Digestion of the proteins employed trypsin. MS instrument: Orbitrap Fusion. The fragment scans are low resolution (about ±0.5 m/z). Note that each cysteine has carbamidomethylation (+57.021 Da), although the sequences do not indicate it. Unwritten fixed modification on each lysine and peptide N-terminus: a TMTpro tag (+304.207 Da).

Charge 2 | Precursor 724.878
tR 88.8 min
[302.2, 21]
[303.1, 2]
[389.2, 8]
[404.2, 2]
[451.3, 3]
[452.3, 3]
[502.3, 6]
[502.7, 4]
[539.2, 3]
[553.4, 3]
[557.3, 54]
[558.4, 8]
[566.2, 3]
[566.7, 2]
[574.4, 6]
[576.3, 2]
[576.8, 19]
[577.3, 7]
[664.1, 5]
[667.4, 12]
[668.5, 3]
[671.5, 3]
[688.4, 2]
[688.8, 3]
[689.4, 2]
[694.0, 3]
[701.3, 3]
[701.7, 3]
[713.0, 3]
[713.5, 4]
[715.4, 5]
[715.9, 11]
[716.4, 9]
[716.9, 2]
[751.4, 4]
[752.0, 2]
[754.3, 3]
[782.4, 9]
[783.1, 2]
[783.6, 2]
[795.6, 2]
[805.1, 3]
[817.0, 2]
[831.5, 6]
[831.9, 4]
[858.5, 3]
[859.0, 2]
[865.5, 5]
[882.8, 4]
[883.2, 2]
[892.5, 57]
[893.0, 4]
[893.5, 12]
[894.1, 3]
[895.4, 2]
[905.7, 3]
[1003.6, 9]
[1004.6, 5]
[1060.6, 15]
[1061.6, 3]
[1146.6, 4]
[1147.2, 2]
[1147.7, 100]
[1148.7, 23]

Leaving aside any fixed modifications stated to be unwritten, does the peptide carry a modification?
No.

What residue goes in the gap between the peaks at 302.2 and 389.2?
They sit 87.0 apart, and that matches serine (S) (residue mass 87.0).

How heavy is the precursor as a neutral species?
1447.741 Da, calculated as (m/z − 1.00728) × 2.

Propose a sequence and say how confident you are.
FTNPQPASPW
Probability correct: 0.99

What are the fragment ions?
b8 = 1147.7, b5 = 892.5, y5 = 557.3, b8+i = 1148.7, y2 = 302.2, b7 = 1060.6, b3 = 667.4, precursor-18^2 = 715.9, y7 = 782.4, y5+i = 558.4, y3 = 389.2, b1 = 452.3, b7+i = 1061.6, b3+i = 668.5, b2 = 553.4, y5-18 = 539.2

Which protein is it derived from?
Carboxylic ester hydrolase (CES5A, F7AIM4), residues 101 to 110 (not unique: other genes encoding it, 1).